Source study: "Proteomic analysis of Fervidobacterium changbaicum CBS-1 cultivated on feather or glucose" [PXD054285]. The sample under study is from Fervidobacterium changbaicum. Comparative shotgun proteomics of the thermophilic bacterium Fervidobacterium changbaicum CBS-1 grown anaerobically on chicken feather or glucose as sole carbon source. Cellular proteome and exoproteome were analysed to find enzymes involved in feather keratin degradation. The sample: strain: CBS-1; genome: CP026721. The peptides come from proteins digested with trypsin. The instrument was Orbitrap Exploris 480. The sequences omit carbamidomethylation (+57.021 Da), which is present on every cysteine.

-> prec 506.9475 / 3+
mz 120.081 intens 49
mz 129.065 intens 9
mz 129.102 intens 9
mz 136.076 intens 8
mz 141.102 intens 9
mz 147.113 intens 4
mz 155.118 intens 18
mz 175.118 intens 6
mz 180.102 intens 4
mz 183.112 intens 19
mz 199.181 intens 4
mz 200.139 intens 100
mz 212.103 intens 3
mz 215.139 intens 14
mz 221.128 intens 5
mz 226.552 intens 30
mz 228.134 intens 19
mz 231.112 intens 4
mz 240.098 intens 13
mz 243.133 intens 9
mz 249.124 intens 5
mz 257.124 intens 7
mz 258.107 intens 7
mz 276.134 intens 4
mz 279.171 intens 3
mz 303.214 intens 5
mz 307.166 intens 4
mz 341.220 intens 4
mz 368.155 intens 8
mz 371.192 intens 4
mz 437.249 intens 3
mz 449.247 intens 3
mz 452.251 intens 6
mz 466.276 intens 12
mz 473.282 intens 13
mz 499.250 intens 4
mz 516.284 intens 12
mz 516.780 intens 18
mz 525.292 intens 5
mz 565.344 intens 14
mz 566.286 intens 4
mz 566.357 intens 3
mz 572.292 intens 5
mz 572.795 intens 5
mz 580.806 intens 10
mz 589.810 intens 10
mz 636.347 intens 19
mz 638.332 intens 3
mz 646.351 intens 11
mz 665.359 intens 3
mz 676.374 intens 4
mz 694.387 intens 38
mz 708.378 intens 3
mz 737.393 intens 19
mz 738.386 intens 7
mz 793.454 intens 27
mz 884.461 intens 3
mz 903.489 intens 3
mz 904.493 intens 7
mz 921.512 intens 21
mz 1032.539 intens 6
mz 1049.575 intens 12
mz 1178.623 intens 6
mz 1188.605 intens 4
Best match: NIIEQQVEVYRK (99%)
Chemical formula: C67H111N19O21; Theoretical neutral mass: 1517.8202 Da; Intensity explained: 60%; Protein's organism: Fervidobacterium changbaicum; Precursor neutral mass: 1517.821 Da; Order not shown by the fragments: N1-I2
Peak assignments: 129.102 y1-H2O | 136.076 imm(Y) | 147.113 y1 | 200.139 a2 | 215.139 internal IE-CO | 228.134 b2 | 240.098 internal EQ-H2O | 243.133 internal IE | 257.124 internal QQ | 258.107 internal EQ | 303.214 y2 | 341.220 b3 | 371.192 internal IEQ | 449.247 y3-NH3 | 452.251 b4-H2O | 466.276 y3 | 499.250 internal IEQQ | 516.284 y8-H2O 2+ | 516.780 y8-NH3 2+ | 525.292 y8 2+ | 565.344 y4 | 580.806 y9-H2O 2+ | 589.810 y9 2+ | 646.351 y10 2+ | 676.374 y5-H2O | 694.387 y5 | 793.454 y6 | 904.493 y7-NH3 | 921.512 y7 | 1032.539 y8-NH3 | 1049.575 y8 | 1178.623 y9